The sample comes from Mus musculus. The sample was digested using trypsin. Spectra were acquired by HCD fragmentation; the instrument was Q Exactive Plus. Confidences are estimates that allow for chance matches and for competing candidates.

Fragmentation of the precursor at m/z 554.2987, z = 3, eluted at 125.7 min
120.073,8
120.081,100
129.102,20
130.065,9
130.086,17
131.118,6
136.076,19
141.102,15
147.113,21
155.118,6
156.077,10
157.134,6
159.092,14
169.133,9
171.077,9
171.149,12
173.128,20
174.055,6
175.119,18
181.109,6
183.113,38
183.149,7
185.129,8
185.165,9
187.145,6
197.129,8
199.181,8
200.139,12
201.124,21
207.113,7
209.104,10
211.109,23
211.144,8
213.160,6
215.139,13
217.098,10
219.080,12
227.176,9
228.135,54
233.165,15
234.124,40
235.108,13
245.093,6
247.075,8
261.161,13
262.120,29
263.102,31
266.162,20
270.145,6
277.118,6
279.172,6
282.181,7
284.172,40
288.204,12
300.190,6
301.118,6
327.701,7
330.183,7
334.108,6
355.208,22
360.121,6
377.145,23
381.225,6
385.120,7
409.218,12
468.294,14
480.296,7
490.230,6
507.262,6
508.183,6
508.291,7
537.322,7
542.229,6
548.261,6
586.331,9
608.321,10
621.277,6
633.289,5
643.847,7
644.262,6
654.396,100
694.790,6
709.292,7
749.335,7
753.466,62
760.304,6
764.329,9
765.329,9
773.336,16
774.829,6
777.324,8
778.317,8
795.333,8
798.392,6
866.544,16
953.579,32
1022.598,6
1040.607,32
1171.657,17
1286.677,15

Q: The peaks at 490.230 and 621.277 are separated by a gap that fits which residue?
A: The separation is 131.047, consistent with methionine (M) at residue mass 131.040.

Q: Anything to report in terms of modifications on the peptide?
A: No.

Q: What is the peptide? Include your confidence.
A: INFDMSSLVVSLAHK, almost certain, 99%

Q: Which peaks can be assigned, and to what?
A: {"imm. F": 120.081, "y6+": 654.396, "y7+": 753.466, "b2+": 228.135, "y2+": 284.172, "int. NF-CO": 234.124, "int. SL-H2O": 183.113, "y9+": 953.579, "y10+": 1040.607, "int. FD": 263.102, "int. NF": 262.120, "b2-NH3+": 211.109, "int. NFD": 377.145, "y3+": 355.208, "int. SL": 201.124, "y1+": 147.113, "y2-H2O+": 266.162, "int. SL-CO": 173.128, "y1-H2O+": 129.102, "y11+": 1171.657, "y1-NH3+": 130.086, "y8+": 866.544, "y12+": 1286.677, "y4+": 468.294, "int. FD-CO": 235.108, "int. MS": 219.080, "a2+": 200.139, "int. SLAH": 409.218, "int. AH": 209.104, "int. LV-CO": 185.165, "y11++": 586.331, "b7-NH3+": 778.317, "int. LA": 185.129, "int. DM": 247.075, "b7+": 795.333, "b7-H2O+": 777.324, "int. SLV-H2O": 282.181, "y12++": 643.847, "y6++": 327.701, "y5-H2O+": 537.322, "b5+": 621.277, "y10-H2O+": 1022.598, "int. LA-CO": 157.134, "int. DMS": 334.108, "int. LV": 213.160, "int. SLV": 300.190, "int. AH-CO": 181.109, "b4+": 490.230, "int. NFDM": 508.183}

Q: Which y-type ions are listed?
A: y1, y2, y3, y4, y6, y7, y8, y9, y10, y11 and y12.

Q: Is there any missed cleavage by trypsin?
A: No missed cleavages.